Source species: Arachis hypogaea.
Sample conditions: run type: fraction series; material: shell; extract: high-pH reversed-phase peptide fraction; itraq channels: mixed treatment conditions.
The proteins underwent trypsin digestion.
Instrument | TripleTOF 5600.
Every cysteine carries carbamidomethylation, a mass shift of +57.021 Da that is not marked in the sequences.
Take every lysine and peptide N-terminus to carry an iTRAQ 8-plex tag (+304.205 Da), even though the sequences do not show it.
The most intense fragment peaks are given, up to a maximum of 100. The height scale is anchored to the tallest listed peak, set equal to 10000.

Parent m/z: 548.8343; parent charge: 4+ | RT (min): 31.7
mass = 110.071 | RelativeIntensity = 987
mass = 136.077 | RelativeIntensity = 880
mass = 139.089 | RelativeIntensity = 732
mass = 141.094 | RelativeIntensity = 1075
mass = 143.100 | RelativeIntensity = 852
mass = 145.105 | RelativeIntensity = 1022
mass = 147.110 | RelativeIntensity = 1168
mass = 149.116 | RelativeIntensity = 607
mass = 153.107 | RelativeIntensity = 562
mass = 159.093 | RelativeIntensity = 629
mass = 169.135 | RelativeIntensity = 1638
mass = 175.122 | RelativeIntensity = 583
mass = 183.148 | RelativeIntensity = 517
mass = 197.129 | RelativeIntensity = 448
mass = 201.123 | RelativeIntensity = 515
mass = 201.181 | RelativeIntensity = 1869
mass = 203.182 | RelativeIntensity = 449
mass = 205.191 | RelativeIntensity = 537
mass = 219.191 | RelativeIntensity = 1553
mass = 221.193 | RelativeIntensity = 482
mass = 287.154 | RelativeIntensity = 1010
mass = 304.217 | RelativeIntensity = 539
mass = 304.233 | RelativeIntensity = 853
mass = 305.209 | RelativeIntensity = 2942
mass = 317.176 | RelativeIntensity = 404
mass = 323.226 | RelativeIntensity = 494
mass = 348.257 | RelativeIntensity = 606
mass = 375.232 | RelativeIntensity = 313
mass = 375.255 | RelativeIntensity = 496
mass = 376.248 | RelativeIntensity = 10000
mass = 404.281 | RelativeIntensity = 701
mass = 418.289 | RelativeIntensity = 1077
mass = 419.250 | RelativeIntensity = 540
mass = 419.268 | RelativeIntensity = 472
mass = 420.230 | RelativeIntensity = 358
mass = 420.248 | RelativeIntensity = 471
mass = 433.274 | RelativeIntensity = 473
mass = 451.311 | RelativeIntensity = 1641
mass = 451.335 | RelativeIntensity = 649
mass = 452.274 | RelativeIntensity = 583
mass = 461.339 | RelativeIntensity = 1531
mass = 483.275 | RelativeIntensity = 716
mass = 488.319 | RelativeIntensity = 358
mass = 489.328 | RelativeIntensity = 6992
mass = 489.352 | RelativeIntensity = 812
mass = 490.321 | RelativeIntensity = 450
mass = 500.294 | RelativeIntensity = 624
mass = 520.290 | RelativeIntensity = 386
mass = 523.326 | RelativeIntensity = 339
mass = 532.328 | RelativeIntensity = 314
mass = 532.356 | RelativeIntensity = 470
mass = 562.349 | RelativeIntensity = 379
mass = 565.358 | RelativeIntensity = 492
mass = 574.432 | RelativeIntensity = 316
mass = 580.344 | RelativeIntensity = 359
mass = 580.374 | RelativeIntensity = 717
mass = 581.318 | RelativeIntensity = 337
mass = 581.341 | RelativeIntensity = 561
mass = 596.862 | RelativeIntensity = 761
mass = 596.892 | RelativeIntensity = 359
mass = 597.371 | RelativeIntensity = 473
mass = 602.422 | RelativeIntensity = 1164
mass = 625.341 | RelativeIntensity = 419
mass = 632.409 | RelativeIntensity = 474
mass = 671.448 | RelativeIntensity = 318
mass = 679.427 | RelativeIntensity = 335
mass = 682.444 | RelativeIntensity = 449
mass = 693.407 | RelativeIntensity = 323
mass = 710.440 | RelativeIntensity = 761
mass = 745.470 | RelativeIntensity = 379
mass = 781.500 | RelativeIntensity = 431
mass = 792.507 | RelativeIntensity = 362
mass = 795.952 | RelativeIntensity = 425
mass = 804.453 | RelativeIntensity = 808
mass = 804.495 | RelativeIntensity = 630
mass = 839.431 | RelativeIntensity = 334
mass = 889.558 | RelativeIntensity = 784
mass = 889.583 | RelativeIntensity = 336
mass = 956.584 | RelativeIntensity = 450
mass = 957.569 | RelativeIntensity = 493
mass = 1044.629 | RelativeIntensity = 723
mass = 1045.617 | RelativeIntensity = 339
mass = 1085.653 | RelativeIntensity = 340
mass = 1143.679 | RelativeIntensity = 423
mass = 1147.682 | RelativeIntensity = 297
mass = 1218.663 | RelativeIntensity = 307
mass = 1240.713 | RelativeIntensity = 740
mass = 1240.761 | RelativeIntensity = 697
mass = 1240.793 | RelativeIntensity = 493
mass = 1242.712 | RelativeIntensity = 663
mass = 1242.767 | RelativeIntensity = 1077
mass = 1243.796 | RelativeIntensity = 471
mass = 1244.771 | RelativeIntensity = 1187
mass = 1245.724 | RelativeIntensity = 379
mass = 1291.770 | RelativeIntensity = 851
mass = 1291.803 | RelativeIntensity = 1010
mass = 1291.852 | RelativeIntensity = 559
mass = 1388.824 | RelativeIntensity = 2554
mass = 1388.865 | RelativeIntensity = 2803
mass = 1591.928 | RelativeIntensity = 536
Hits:
* ALLSDPVFRPLVEK	0.99
Calculated monoisotopic mass: 2191.3190 Da | Precursor error: -5.0 ppm | Bond coverage: 11 of 13 | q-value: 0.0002 | Measured neutral mass: 2191.308 Da | Order not fixed by the main ion series: S4-D5, V12-E13
Peaks accounted for:
y1: 451.31
y3: 679.43
y4: 792.51
y5: 889.56
y6++: 523.33
y7++: 596.86
y8: 1291.80
y9: 1388.87
y11++: 795.95
b1: 376.25
b2: 489.33
b3: 602.42
b8: 1147.68
y2-H2O: 562.35
b4-H2O: 671.45
a1: 348.26
a2: 461.34
a3: 574.43
internal-PVFR: 500.29
intact tag: 305.21